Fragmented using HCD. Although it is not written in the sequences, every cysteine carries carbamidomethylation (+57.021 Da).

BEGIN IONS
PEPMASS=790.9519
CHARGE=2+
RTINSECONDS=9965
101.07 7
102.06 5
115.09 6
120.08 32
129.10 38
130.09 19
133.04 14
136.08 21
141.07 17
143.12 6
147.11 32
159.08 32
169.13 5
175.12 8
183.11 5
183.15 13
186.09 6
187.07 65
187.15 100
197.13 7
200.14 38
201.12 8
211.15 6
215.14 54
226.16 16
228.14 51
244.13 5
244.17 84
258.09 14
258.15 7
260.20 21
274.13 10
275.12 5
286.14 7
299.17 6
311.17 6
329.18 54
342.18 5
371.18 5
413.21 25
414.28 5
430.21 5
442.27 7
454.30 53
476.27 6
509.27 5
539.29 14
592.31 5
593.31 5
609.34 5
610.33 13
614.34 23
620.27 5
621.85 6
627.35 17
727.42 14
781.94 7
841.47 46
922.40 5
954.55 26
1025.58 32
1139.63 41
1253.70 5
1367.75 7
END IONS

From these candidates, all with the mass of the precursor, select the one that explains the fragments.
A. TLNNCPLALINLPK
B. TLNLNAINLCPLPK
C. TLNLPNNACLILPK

TLNLNAINLCPLPK, choice B. Ion matches (b and y): 4 for A, 13 for B and 6 for C.

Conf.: confident
Marked peaks:
147.11 → y1
244.17 → y2
454.30 → y4
614.34 → y5
727.42 → y6
841.47 → y7
954.55 → y8
1025.58 → y9
1139.63 → y10
215.14 → b2
329.18 → b3
442.27 → b4
627.35 → b6
129.10 → y1-H2O
130.09 → y1-NH3
226.16 → y2-H2O
197.13 → b2-H2O
311.17 → b3-H2O
539.29 → b5-NH3
609.34 → b6-H2O
610.33 → b6-NH3
187.15 → a2
414.28 → a4
781.94 → precursor-H2O++
183.15 → internal-PL-CO
186.09 → internal-NA
200.14 → internal-LN-CO
211.15 → internal-PL
228.14 → internal-LN
258.09 → internal-CP
274.13 → internal-LC
299.17 → internal-LNA
342.18 → internal-NLN
371.18 → internal-LCP
413.21 → internal-NLNA
133.04 → imm(C(cam))